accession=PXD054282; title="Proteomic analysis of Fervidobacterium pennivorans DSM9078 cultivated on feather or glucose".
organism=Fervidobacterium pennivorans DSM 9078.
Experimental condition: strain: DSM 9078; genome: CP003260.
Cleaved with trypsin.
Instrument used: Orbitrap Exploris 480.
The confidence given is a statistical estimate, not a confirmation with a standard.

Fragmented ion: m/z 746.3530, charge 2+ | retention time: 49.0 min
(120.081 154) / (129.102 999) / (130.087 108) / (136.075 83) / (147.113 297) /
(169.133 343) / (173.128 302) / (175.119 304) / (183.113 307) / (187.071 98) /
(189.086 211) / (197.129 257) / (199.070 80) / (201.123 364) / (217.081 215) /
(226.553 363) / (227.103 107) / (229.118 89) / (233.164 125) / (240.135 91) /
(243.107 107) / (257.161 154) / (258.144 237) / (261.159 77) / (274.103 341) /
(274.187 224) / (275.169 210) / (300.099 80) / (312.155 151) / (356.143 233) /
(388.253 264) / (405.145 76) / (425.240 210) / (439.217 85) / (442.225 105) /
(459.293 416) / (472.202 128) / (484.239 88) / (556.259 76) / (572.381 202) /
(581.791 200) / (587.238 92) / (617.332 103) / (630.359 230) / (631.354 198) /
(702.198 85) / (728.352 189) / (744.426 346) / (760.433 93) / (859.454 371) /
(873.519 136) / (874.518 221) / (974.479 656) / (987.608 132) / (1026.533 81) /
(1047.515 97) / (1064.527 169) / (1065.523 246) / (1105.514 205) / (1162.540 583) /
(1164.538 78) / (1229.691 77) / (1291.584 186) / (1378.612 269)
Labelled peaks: {"129.102": "y1-18", "130.087": "y1-17", "147.113": "y1", "173.128": "a2", "183.113": "b2-18", "187.071": "int(EG)", "189.086": "int(SE-28)", "199.070": "int(SE-18)", "201.123": "b2", "217.081": "int(SE)", "229.118": "int(DI)", "257.161": "y2-18", "258.144": "y2-17", "274.103": "int(SEG)", "275.169": "y2", "312.155": "b3-18", "388.253": "y3", "405.145": "int(SEGM)", "459.293": "y4", "572.381": "y5", "744.426": "y7", "859.454": "y8", "974.479": "y9", "1105.514": "y10", "1162.540": "y11", "1291.584": "y12", "1378.612": "y13"}
Sequence: ISEGMDDGDIALQK [0.99]
Modified residues: none; Chemical formula: C61H102N16O25S; Calculated monoisotopic mass: 1490.6923 Da; Precursor error: -0.6 ppm; Share of listed intensity explained: 58%; Protein: Methionyl-tRNA formyltransferase (fmt, H9UD23); Residues: 144-157; Species: Fervidobacterium pennivorans; Measured neutral mass: 1490.691 Da; Residues whose order the peaks leave open: G8-D9